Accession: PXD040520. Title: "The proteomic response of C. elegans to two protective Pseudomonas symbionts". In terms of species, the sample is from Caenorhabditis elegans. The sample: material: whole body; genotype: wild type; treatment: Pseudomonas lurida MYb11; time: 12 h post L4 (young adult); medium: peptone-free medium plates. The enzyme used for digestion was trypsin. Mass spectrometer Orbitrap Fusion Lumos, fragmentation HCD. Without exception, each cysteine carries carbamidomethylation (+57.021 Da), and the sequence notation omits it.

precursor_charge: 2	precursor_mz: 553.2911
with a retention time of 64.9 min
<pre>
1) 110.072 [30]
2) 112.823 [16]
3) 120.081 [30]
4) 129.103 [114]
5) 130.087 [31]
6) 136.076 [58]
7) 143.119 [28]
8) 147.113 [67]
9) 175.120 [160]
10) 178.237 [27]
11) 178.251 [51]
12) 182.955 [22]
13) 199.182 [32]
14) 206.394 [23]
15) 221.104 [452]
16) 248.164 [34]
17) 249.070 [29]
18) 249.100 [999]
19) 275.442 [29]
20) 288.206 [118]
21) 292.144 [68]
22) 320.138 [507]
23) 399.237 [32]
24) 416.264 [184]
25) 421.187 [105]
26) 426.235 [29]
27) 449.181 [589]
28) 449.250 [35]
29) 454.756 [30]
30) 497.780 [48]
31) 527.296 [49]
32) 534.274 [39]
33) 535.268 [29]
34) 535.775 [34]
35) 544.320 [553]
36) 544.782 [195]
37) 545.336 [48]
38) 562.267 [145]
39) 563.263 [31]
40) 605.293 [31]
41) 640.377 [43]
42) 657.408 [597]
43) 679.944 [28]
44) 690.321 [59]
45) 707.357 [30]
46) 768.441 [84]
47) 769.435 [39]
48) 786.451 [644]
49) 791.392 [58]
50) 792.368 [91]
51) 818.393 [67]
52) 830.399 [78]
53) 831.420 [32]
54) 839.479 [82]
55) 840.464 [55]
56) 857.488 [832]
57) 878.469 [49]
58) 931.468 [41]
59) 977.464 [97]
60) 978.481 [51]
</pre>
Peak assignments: y1 at 175.120, y2 at 288.206, y3 at 416.264, y4 at 544.320, y5 at 657.408, y6 at 786.451, y7 at 857.488, y8++ at 497.780, b2 at 249.100, b3 at 320.138, b4 at 449.181, b5 at 562.267, b6 at 690.321, b8 at 931.468, y3-NH3 at 399.237, y4-NH3 at 527.296, y5-NH3 at 640.377, y6-H2O at 768.441, y7-H2O at 839.479, y7-NH3 at 840.464, a2 at 221.104, a3 at 292.144, a4 at 421.187, a5 at 534.274, parent-NH3++ at 544.782, H immonium at 110.072
Peptide call: [-17.0265]-QHAELQQLR [99%]
Mods: cyclisation to pyroglutamate on the N-terminus | Chemical formula: C47H76N16O15 | Monoisotopic mass: 1104.5676 Da | Mass error: +0.0 ppm | Matched intensity: 82% | Bond coverage: 8 of 8 | Neutral mass: 1104.568 Da | Order not shown by the fragments: none